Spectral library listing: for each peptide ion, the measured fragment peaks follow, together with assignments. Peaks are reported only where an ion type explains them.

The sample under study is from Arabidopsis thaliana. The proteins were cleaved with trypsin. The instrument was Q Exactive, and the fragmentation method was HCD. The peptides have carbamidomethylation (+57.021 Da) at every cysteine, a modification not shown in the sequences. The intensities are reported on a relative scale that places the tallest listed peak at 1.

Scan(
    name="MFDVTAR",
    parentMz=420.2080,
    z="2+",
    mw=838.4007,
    mz=[104.053, 112.087, 120.081, 145.097, 155.082, 158.093, 173.093, 173.128, 175.119, 183.113, 187.108, 201.124, 215.104, 229.132, 235.110, 246.157, 251.122, 254.150, 263.104, 272.162, 279.117, 298.139, 316.150, 329.195, 330.178, 347.204, 362.172, 394.143, 428.262, 429.248, 446.273, 463.220, 543.289, 544.275, 561.301, 690.363, 708.370],
    RelativeIntensity=[0.588, 0.023, 0.350, 0.042, 0.020, 0.120, 0.074, 0.024, 0.354, 0.014, 0.096, 0.052, 0.058, 0.121, 0.031, 0.067, 0.705, 0.023, 0.084, 0.020, 0.041, 0.050, 0.059, 0.012, 0.168, 0.180, 0.026, 0.050, 0.036, 0.031, 0.705, 0.019, 0.035, 0.065, 1.000, 0.020, 0.545],
    ion=["imm(M)", "imm(R-17)", "imm(F)", "internal TA-28", "internal TA-18", "y1-17", "internal TA", "internal VT-28", "y1", "internal VT-18", "internal DV-28", "internal VT", "internal DV", "y2-17", "internal FD-28", "y2", "a2", "internal VTA-18", "internal FD", "internal VTA", "b2", "internal DVT-18", "internal DVT", "y3-18", "y3-17", "y3", "internal FDV", "b3", "y4-18", "y4-17", "y4", "internal FDVT", "y5-18", "y5-17", "y5", "y6-18", "y6"]
)
ID confidence: 99%

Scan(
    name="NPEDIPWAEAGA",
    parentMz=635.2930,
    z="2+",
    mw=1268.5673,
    mz=[102.055, 129.066, 147.077, 159.092, 212.102, 218.114, 324.120, 341.150, 418.194, 439.147, 456.170, 552.233, 569.256, 666.316, 852.395, 923.429, 1040.464],
    RelativeIntensity=[0.591, 0.525, 0.910, 0.375, 0.128, 0.287, 0.086, 0.109, 0.089, 0.151, 0.979, 0.292, 1.000, 0.329, 0.153, 0.312, 0.228],
    ion=["imm(E)", "y2-18", "y2", "imm(W)", "b2", "y3", "b3-17", "b3", "y5", "b4-17", "b4", "b5-17", "b5", "b6", "b7", "b8", "y10-18"]
)
ID confidence: 99%

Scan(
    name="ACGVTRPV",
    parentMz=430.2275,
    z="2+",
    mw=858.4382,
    mz=[112.087, 129.103, 133.043, 157.097, 190.065, 204.081, 215.140, 218.060, 232.076, 258.157, 289.097, 317.128, 354.217, 357.226, 371.241, 385.703, 394.708, 414.247, 472.289, 571.358, 610.371, 628.380, 788.411],
    RelativeIntensity=[0.020, 0.057, 0.074, 0.015, 0.017, 0.109, 0.206, 0.060, 0.106, 0.046, 0.052, 0.037, 0.038, 0.024, 0.046, 0.039, 0.018, 0.161, 0.340, 0.148, 0.016, 1.000, 0.027],
    ion=["imm(R-17)", "internal GV-28", "imm(C(cam))", "internal GV", "internal CG-28", "a2", "y2", "internal CG", "b2", "internal TR", "b3", "internal CGV", "y3-17", "internal VTR", "y3", "y7-18^2+", "y7^2+", "internal GVTR", "y4", "y5", "y6-18", "y6", "y7"]
)
ID confidence: 99%

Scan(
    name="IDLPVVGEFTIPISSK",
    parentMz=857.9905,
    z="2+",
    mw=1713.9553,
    mz=[102.055, 120.081, 129.102, 130.086, 147.113, 169.134, 183.149, 187.071, 197.129, 201.123, 211.144, 229.119, 234.144, 286.141, 296.197, 298.176, 303.167, 310.213, 314.208, 321.177, 326.171, 334.140, 342.203, 353.220, 385.206, 409.280, 425.241, 433.212, 435.190, 439.257, 482.261, 502.269, 510.331, 513.302, 531.315, 538.326, 609.400, 629.329, 637.391, 644.398, 687.390, 745.455, 892.518, 1021.554, 1078.577, 1177.647, 1276.708, 1373.774],
    RelativeIntensity=[0.011, 0.075, 0.034, 0.012, 0.034, 0.359, 0.070, 0.011, 0.368, 0.087, 0.099, 0.174, 0.048, 0.022, 0.170, 0.044, 0.010, 0.035, 0.011, 0.183, 0.076, 0.027, 0.053, 0.025, 0.026, 0.012, 0.098, 0.022, 0.031, 0.059, 0.071, 0.013, 0.032, 0.053, 1.000, 0.047, 0.020, 0.058, 0.012, 0.073, 0.083, 0.062, 0.096, 0.029, 0.192, 0.081, 0.012, 0.013],
    ion=["imm(E)", "imm(F)", "y1-18", "y1-17", "y1", "internal PV-28", "internal LP-28", "internal GE", "internal PV", "a2", "internal LP", "b2", "y2", "internal VGE", "internal PVV", "internal PIS", "y3-18", "internal LPV", "a3", "y3", "internal DLP", "internal GEF", "b3", "internal PVVG", "internal VVGE", "internal LPVV", "internal DLPV", "internal VGEF", "internal GEFT", "b4", "internal PVVGE", "y9-18^2+", "a5", "y5-18", "y5", "b5", "a6", "internal PVVGEF", "b6", "y6", "y13^2+", "y7", "y8", "y9", "y10", "y11", "y12", "y13"]
)
ID confidence: 99%

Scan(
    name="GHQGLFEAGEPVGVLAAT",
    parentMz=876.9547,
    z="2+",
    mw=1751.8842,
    mz=[102.055, 120.066, 120.081, 173.092, 191.103, 195.088, 244.130, 254.150, 256.166, 258.109, 270.182, 284.125, 299.170, 323.146, 341.220, 348.155, 353.218, 357.215, 375.225, 380.169, 387.155, 465.257, 466.304, 493.253, 513.739, 537.341, 562.265, 611.799, 631.304, 640.313, 680.836, 689.841, 727.439, 746.385, 769.366, 817.432, 840.408, 897.427, 1008.461, 1026.463, 1222.578, 1279.617],
    RelativeIntensity=[0.172, 0.180, 0.612, 0.501, 0.345, 0.287, 0.600, 0.787, 0.270, 0.159, 0.338, 0.206, 0.132, 0.170, 0.170, 0.081, 0.493, 0.211, 0.079, 0.168, 0.153, 0.085, 0.203, 0.348, 0.085, 0.177, 0.162, 0.064, 0.167, 0.838, 0.069, 0.542, 0.072, 0.205, 0.469, 0.064, 0.368, 0.201, 0.152, 1.000, 0.068, 0.168],
    ion=["y1-18", "y1", "imm(F)", "y2-18", "y2", "b2", "y3-18", "internal PVG", "internal VGV", "internal EAG", "internal GVL", "internal GEP", "internal QGL", "b3", "internal GVLA", "internal FEA", "internal PVGV", "y4-18", "y4", "b4", "internal EAGE", "a5", "internal PVGVL", "b5", "b10^2+", "internal PVGVLA", "b11^2+", "b12^2+", "b13-18^2+", "b6", "b14-18^2+", "b14^2+", "y8", "b15^2+", "b7", "b17^2+", "b8", "b9", "b10-18", "b10", "b12", "b13"]
)
ID confidence: 99%